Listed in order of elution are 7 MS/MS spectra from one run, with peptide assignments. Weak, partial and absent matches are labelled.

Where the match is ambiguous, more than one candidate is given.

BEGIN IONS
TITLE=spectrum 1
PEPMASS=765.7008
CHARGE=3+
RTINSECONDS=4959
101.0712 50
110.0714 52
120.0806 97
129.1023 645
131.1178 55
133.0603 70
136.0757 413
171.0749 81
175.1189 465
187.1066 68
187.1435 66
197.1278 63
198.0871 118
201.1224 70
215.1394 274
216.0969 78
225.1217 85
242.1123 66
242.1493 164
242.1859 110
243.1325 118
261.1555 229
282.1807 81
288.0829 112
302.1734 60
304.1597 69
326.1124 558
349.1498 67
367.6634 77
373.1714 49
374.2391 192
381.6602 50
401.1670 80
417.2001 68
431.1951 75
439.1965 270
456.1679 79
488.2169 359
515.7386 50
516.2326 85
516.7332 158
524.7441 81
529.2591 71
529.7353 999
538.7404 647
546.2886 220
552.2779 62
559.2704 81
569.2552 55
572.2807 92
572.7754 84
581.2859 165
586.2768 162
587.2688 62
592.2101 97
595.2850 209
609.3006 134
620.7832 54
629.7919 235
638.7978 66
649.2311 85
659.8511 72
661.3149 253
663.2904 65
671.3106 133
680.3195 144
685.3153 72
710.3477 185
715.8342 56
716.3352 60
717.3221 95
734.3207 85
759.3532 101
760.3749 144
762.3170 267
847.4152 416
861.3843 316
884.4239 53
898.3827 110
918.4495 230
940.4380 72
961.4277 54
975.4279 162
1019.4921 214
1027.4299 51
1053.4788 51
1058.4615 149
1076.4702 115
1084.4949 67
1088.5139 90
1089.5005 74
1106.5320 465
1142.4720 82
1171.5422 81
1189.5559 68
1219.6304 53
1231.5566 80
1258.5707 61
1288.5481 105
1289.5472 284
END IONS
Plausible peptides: {"SDDHHGLVNTLSTASVN[+0.9840]GDLKN": 0.99}
Calculated monoisotopic mass: 2294.0775 Da
Residues whose order the peaks leave open: S1-H5, G18-D19
Identified fragments: 133.0603 is y1, 261.1555 is y2, 374.2391 is y3, 546.2886 is y5, 661.3149 is y6, 760.3749 is y7, 847.4152 is y8, 918.4495 is y9, 1019.4921 is y10, 1106.5320 is y11, 592.2101 is b5, 649.2311 is b6, 762.3170 is b7, 381.6602 is b7(2+), 861.3843 is b8, 431.1951 is b8(2+), 975.4279 is b9, 488.2169 is b9(2+), 1076.4702 is b10, 538.7404 is b10(2+), 1189.5559 is b11, 595.2850 is b11(2+), 638.7978 is b12(2+), 961.4277 is b19(2+), 529.2591 is y5-NH3, 1088.5139 is y11-H2O, 1089.5005 is y11-NH3, 1058.4615 is b10-H2O, 529.7353 is b10-H2O(2+), 1171.5422 is b11-H2O, 586.2768 is b11-H2O(2+), 1258.5707 is b12-H2O, 629.7919 is b12-H2O(2+), 680.3195 is b13-H2O(2+), 715.8342 is b14-H2O(2+), 759.3532 is b15-H2O(2+), 734.3207 is a7, 187.1066 is internal SV, 187.1435 is internal TL-CO, 197.1278 is internal TL-H2O, 198.0871 is internal NT-H2O, 201.1224 is internal LS, 215.1394 is internal TL, 216.0969 is internal NT, 242.1859 is internal LK, 288.0829 is internal N[+0.9840]GD, 373.1714 is internal ASVN[+0.9840], 401.1670 is internal N[+0.9840]GDL, 110.0714 is Imm-H, 716.3352 is b14-H2O(2+)+i

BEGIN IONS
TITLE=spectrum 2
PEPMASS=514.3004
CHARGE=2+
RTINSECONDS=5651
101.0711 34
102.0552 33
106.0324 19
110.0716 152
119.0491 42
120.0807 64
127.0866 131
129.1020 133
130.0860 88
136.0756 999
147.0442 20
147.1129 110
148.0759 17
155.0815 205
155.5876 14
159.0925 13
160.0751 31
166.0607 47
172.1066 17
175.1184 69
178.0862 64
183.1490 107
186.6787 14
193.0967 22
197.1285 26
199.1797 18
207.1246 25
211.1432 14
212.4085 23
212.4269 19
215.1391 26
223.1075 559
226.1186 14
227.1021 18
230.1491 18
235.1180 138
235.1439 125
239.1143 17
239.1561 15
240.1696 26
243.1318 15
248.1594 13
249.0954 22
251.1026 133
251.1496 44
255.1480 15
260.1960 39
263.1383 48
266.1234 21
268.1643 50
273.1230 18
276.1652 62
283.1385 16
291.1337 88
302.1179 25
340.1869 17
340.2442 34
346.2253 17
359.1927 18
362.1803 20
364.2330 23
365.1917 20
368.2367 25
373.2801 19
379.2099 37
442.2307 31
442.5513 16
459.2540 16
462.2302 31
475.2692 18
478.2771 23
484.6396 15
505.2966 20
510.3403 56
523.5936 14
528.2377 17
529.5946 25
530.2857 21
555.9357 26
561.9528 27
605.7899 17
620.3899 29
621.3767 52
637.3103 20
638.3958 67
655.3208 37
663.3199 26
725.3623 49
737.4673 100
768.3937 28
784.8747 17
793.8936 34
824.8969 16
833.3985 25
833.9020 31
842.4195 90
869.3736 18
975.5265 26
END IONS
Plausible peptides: {"[+27.9949]-VYVQHLLK": 0.85}
Calculated monoisotopic mass: 1026.5862 Da
Residues whose order the peaks leave open: V1-Y2
Identified fragments: 147.1129 is y1, 260.1960 is y2, 373.2801 is y3, 510.3403 is y4, 638.3958 is y5, 737.4673 is y6, 291.1337 is b2, 655.3208 is b5, 129.1020 is y1-H2O, 130.0860 is y1-NH3, 621.3767 is y5-NH3, 273.1230 is b2-H2O, 637.3103 is b5-H2O, 263.1383 is a2, 505.2966 is prec-H2O(2+), 364.2330 is internal HLL, 365.1917 is internal VQH, 379.2099 is internal QHL, 478.2771 is internal VQHL, 101.0711 is Imm-Q, 110.0716 is Imm-H, 136.0756 is Imm-Y

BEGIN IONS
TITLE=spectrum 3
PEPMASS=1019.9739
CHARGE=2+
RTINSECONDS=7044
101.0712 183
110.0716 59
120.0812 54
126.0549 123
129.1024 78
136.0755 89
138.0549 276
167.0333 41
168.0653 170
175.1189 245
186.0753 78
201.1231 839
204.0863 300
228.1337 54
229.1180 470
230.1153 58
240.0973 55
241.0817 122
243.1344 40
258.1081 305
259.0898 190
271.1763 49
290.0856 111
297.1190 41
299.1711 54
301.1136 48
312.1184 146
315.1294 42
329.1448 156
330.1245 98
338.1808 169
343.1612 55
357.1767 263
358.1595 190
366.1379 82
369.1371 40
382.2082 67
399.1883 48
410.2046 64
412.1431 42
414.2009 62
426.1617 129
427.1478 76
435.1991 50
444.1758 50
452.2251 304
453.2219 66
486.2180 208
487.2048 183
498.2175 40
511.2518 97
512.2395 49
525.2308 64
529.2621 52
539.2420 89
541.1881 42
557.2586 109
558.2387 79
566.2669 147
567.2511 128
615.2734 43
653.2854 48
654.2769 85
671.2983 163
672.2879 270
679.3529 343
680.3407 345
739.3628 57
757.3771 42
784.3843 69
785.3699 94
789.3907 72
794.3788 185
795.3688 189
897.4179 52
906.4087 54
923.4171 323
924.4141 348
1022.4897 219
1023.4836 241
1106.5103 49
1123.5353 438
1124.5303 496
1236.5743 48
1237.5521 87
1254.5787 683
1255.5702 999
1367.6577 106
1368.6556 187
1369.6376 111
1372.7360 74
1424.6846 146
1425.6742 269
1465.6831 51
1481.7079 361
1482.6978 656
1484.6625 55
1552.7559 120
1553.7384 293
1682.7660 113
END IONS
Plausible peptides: {"DIQEAGGIMTVEDLN[+0.9840]NYR": 0.90}
Calculated monoisotopic mass: 2037.9313 Da
Residues whose order the peaks leave open: D1-I2
Identified fragments: 175.1189 is y1, 338.1808 is y2, 452.2251 is y3, 567.2511 is y4, 680.3407 is y5, 795.3688 is y6, 924.4141 is y7, 1023.4836 is y8, 1124.5303 is y9, 1255.5702 is y10, 1368.6556 is y11, 1425.6742 is y12, 1482.6978 is y13, 1553.7384 is y14, 1682.7660 is y15, 229.1180 is b2, 357.1767 is b3, 486.2180 is b4, 557.2586 is b5, 671.2983 is b7, 784.3843 is b8, 435.1991 is y3-NH3, 906.4087 is y7-H2O, 1106.5103 is y9-H2O, 1237.5521 is y10-H2O, 1465.6831 is y13-NH3, 539.2420 is b5-H2O, 653.2854 is b7-H2O, 654.2769 is b7-NH3, 897.4179 is b9-H2O, 201.1231 is a2, 529.2621 is a5, 228.1337 is internal GGI, 230.1153 is internal QE-CO, 240.0973 is internal QE-H2O, 258.1081 is internal QE, 299.1711 is internal AGGI, 315.1294 is internal EAGG, 329.1448 is internal QEA, 343.1612 is internal LN[+0.9840]N, 358.1595 is internal EDL, 101.0712 is Imm-Q, 136.0755 is Imm-Y

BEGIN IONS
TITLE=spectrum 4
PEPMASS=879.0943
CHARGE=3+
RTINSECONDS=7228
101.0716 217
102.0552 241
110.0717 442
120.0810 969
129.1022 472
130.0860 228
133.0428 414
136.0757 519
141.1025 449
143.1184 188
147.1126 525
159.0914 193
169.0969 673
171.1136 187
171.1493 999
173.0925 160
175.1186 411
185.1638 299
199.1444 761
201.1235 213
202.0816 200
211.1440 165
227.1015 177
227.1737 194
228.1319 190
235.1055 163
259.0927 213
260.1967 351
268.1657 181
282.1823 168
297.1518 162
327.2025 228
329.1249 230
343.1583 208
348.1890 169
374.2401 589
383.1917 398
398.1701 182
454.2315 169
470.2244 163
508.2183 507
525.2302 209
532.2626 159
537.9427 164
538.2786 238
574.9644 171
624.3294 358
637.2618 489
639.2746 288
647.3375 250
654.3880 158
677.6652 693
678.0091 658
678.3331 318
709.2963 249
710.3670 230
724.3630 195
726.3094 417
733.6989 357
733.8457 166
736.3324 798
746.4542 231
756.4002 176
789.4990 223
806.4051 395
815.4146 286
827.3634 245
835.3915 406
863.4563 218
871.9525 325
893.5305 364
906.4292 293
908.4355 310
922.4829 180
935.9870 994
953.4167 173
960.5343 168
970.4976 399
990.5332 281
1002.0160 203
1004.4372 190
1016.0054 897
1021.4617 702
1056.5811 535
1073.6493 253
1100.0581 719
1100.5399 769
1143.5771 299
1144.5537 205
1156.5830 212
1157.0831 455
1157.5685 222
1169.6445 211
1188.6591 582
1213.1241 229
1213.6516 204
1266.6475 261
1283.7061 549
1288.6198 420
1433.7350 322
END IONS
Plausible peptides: {"VVAGVLHLGNIDFEEAGSTSGGC[+47.9847]NLK": 0.40}
Identified fragments: 147.1126 is y1, 260.1967 is y2, 374.2401 is y3, 525.2302 is y4, 639.2746 is y6, 726.3094 is y7, 827.3634 is y8, 199.1444 is b2, 327.2025 is b4, 789.4990 is b8, 1073.6493 is b11, 129.1022 is y1-H2O, 130.0860 is y1-NH3, 171.1493 is a2, 202.0816 is internal SGG, 343.1583 is internal NID, 102.0552 is Imm-E, 110.0717 is Imm-H, 120.0810 is Imm-F

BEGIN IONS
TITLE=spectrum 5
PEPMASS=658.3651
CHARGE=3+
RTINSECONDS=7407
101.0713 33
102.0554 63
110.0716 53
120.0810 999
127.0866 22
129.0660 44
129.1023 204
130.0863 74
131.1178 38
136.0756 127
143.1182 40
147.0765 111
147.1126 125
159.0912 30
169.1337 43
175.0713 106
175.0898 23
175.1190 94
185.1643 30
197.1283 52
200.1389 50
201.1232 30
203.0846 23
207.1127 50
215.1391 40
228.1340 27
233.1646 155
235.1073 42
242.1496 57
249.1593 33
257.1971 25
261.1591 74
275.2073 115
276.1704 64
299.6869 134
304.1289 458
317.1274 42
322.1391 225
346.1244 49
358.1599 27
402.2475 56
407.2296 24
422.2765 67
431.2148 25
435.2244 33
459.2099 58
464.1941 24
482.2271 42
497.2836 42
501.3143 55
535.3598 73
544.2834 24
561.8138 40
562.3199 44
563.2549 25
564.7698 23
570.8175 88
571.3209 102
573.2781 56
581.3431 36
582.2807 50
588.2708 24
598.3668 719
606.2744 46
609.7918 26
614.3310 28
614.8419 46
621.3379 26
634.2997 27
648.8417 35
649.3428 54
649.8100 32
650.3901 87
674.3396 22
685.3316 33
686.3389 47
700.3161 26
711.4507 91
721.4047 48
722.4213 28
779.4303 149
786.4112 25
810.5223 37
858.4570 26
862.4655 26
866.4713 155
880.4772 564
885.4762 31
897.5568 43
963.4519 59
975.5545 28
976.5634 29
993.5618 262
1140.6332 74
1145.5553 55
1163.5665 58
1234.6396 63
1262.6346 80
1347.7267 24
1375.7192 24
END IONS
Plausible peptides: {"LQNQLQTDLSVIPVINR + a sodium ion in place of a proton (+21.982 Da) (site open)": 0.90}
Identified fragments: 175.1190 is y1, 402.2475 is y3, 501.3143 is y4, 598.3668 is y5, 299.6869 is y5(2+), 711.4507 is y6, 810.5223 is y7, 897.5568 is y8, 866.4713 is y15(2+), 242.1496 is b2, 963.4519 is b8, 1163.5665 is b10, 1262.6346 is b11, 1375.7192 is b12, 581.3431 is y5-NH3, 1145.5553 is b10-H2O, 1234.6396 is a11, 1347.7267 is a12, 101.0713 is Imm-Q

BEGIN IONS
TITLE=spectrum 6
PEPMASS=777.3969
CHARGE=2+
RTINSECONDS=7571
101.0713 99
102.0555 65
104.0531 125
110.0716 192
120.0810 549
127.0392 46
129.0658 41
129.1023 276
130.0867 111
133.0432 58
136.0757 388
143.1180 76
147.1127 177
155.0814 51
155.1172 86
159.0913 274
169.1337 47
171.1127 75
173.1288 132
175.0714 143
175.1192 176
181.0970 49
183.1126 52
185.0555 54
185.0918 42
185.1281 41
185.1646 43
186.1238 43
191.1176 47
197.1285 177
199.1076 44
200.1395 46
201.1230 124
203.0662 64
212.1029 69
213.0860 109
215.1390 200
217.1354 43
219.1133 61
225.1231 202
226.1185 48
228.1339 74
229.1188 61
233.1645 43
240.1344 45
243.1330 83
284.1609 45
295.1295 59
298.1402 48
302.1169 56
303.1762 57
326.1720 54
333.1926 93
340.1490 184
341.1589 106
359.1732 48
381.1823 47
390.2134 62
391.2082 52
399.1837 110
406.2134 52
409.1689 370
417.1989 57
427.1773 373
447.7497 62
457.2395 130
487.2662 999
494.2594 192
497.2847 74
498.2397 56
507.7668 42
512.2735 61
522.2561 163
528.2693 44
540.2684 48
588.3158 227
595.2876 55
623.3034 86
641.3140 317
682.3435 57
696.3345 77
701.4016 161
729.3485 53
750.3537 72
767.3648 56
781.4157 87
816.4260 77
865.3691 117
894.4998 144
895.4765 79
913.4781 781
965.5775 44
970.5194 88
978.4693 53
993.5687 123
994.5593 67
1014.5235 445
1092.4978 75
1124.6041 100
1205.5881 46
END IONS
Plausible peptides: {"ELD[-18.0106]SITPDITPGWK": 0.65, "ELDS[-18.0106]ITPDITPGWK": 0.20}
Identified fragments (best match): 147.1127 is y1, 333.1926 is y2, 390.2134 is y3, 487.2662 is y4, 588.3158 is y5, 701.4016 is y6, 816.4260 is y7, 913.4781 is y8, 457.2395 is y8(2+), 1014.5235 is y9, 507.7668 is y9(2+), 243.1330 is b2, 340.1490 is b3, 427.1773 is b4, 540.2684 is b5, 641.3140 is b6, 129.1023 is y1-H2O, 130.0867 is y1-NH3, 895.4765 is y8-H2O, 225.1231 is b2-H2O, 409.1689 is b4-H2O, 522.2561 is b5-H2O, 623.3034 is b6-H2O, 102.0555 is a1, 215.1390 is a2, 512.2735 is a5, 155.0814 is internal PG, 171.1127 is internal TP-CO, 173.1288 is internal SI-CO, 181.0970 is internal TP-H2O, 183.1126 is internal SI-H2O, 185.0555 is internal D[-18.0106]S, 185.0918 is internal PD-CO, 199.1076 is internal TP, 201.1230 is internal SI, 213.0860 is internal PD, 229.1188 is internal DI, 298.1402 is internal LD[-18.0106]S, 326.1720 is internal PDI, 341.1589 is internal PGW, 159.0913 is Imm-W

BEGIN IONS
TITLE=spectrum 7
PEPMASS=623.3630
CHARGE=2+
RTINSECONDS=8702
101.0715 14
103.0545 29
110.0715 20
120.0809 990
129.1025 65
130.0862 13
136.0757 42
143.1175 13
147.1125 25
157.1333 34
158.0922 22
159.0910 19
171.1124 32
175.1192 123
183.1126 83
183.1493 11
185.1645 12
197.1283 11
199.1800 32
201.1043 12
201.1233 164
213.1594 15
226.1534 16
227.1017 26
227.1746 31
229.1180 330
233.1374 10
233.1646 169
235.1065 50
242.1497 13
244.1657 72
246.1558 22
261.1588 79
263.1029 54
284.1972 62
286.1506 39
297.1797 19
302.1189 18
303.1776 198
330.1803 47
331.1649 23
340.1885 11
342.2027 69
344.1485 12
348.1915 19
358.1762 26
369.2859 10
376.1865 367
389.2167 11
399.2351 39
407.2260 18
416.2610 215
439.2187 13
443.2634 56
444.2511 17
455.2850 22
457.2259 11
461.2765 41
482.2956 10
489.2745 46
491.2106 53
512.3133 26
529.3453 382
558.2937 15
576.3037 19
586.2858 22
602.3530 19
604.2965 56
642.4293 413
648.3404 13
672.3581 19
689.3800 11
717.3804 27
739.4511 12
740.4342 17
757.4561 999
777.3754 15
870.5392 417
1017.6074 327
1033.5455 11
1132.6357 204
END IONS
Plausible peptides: {"LDFLDILLGAR": 0.99}
Calculated monoisotopic mass: 1244.7129 Da
Termini: one end was not made by the enzyme
Residues whose order the peaks leave open: none
Identified fragments: 175.1192 is y1, 246.1558 is y2, 303.1776 is y3, 416.2610 is y4, 529.3453 is y5, 642.4293 is y6, 757.4561 is y7, 870.5392 is y8, 1017.6074 is y9, 1132.6357 is y10, 229.1180 is b2, 376.1865 is b3, 489.2745 is b4, 604.2965 is b5, 717.3804 is b6, 158.0922 is y1-NH3, 286.1506 is y3-NH3, 399.2351 is y4-NH3, 512.3133 is y5-NH3, 739.4511 is y7-H2O, 740.4342 is y7-NH3, 358.1762 is b3-H2O, 586.2858 is b5-H2O, 201.1233 is a2, 348.1915 is a3, 461.2765 is a4, 576.3037 is a5, 143.1175 is internal LG-CO, 171.1124 is internal LG, 199.1800 is internal IL-CO, 227.1746 is internal IL, 233.1646 is internal FL-CO, 235.1065 is internal DF-CO, 242.1497 is internal LGA, 261.1588 is internal FL, 263.1029 is internal DF, 284.1972 is internal LLG, 342.2027 is internal LDI, 455.2850 is internal LDIL, 491.2106 is internal DFLD, 120.0809 is Imm-F

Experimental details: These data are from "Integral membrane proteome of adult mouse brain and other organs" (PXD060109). The sample originates from Mus musculus. Enzyme used for proteolysis: trypsin.